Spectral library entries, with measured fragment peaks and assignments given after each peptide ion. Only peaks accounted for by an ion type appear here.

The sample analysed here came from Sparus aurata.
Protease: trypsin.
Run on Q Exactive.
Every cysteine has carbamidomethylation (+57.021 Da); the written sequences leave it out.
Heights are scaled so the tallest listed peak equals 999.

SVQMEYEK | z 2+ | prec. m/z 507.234
72.081(278) [immonium V] | 84.045(124) [immonium E-H2O] | 84.081(265) [immonium K-NH3] | 101.071(204) [immonium Q] | 102.055(88) [immonium E] |
104.053(26) [immonium M] | 129.102(222) [y1-H2O] | 130.086(100) [y1-NH3] | 136.075(176) [immonium Y] | 147.112(183) [y1] |
159.112(999) [a2] | 187.107(194) [b2] | 228.133(28) [internal VQ] | 243.079(32) [internal ME-H2O] | 258.144(77) [y2-H2O] |
260.105(18) [internal QM] | 261.089(26) [internal ME] | 276.154(63) [y2] | 293.112(41) [internal EY] | 315.164(27) [b3] |
371.135(17) [internal QME-H2O] | 389.147(35) [internal QME] | 405.177(106) [y6-H2O++] | 439.217(94) [y3] | 550.248(33) [y4-H2O] |
568.258(58) [y4] | 699.298(90) [y5] | 809.345(42) [y6-H2O] | 810.330(99) [y6-NH3] | 827.355(82) [y6]
Certainty: 99%